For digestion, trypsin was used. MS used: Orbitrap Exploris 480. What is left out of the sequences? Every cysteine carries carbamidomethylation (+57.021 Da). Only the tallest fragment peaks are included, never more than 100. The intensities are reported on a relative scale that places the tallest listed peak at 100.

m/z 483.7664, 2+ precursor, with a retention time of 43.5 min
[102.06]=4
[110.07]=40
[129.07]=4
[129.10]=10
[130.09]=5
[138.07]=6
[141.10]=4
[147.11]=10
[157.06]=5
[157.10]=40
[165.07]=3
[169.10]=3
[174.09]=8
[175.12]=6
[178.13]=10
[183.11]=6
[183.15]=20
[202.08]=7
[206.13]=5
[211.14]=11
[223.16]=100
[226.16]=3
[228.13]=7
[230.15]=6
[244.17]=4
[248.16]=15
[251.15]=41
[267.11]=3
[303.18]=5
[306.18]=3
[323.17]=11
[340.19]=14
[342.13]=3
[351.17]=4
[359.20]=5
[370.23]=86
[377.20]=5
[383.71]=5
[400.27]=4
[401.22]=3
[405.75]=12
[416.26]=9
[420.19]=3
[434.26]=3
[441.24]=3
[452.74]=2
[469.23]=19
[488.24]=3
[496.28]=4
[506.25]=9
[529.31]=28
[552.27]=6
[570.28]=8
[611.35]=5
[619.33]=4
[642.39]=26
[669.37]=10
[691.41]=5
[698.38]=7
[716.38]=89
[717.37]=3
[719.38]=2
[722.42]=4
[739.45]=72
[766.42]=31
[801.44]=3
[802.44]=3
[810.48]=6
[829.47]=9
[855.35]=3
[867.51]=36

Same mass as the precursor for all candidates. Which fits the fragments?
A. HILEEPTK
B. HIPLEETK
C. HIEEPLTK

HIPLEETK, option B.

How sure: 0.99
Marked peaks: 102.06 -> imm. E, 110.07 -> imm. H, 129.10 -> y1-18, 130.09 -> y1-17, 147.11 -> y1, 223.16 -> a2, 230.15 -> y2-18, 248.16 -> y2, 251.15 -> b2, 340.19 -> int(PLE), 359.20 -> y3-18, 377.20 -> y3, 469.23 -> int(PLEE), 488.24 -> y4-18, 506.25 -> y4, 570.28 -> int(PLEET), 619.33 -> y5, 698.38 -> y6-18, 716.38 -> y6, 719.38 -> b6, 829.47 -> y7